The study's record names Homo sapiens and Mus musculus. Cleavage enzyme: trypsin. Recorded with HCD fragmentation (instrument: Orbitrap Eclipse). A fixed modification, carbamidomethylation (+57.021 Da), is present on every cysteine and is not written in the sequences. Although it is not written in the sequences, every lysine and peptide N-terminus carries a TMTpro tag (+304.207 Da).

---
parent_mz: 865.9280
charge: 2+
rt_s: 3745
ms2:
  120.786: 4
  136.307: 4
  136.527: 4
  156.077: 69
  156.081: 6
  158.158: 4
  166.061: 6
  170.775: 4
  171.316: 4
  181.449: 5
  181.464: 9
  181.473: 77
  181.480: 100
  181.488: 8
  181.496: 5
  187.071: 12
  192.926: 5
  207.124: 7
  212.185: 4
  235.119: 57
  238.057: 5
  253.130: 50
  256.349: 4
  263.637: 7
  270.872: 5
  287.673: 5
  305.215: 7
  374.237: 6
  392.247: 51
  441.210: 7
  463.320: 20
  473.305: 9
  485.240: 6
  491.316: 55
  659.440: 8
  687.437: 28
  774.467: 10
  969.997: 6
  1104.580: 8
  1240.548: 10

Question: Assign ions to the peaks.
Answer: 156.077 [y1+ +H]; 253.130 [y2+ +P]; 441.210 [y4+ +TS]; 1240.548 [y13+]; 392.247 [b1+ +S]; 491.316 [b2+ +V]; 687.437 [b4+ +PV]; 774.467 [b5+ +S]; 1104.580 [b9+]; 235.119 [y2-H2O+]; 473.305 [b2-H2O+]; 463.320 [a2+]; 659.440 [a4+]; 187.071 [int. GE]; 485.240 [int. PVSSGG]; 305.215 [tag ion]

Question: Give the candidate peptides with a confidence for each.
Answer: SVPVSSGGEGETSPH 99%

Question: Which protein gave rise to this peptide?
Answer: E3 ubiquitin-protein ligase HUWE1 (Huwe1, Q7TMY8, Mus musculus), residues 3411 to 3425.

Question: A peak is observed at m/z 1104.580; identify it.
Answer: m/z 1104.580 is b9+: the first 9 residues (SVPVSSGGE), charge 1+.